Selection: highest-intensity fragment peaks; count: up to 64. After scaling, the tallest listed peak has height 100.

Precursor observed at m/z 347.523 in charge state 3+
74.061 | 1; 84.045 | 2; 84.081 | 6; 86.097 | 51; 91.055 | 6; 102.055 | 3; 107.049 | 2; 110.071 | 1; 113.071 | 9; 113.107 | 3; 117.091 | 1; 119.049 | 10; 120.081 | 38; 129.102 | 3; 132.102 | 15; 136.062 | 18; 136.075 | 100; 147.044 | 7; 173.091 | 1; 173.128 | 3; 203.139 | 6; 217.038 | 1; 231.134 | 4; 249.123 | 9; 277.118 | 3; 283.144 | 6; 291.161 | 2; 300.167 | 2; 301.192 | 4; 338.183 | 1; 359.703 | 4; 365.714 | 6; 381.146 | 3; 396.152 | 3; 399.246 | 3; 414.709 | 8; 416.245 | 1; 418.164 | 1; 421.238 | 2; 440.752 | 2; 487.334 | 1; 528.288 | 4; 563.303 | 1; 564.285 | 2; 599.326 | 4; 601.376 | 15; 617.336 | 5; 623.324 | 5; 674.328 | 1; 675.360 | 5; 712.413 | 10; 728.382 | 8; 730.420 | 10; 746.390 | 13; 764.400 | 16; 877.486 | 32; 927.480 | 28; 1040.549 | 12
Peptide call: YFENRKAL
Assignment confidence: 0.99
Modified residues: none; Chemical formula: C48H73N13O13; Monoisotopic mass: 1039.5451 Da; Intensity explained: 64%; Backbone bonds with an ion: 6 of 7; From protein: Protein Wiz (WIZ, O95785); Residues the ladder does not order: R5-K6
Ion assignments:
mz,ion
132.10,y_1
203.14,y_2
487.33,y_4
601.38,y_5
301.19,y_5++
730.42,y_6
365.71,y_6++
877.49,y_7
712.41,y_6-H2O
283.14,a_2
1040.55,precursor
249.12,internal-FE-CO
277.12,internal-FE
399.25,internal-NRK
528.29,internal-ENRK
84.05,imm(E-H2O)
84.08,imm(K-NH3)
86.10,imm(L/I)
102.06,imm(E)
120.08,imm(F)
136.08,imm(Y)

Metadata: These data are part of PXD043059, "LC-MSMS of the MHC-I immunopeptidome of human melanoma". Sample from Homo sapiens. The sample: extract: MHC class I immunoprecipitated peptides. These peptides were analyzed without prior protease digestion. MS/MS acquired on orbitrap.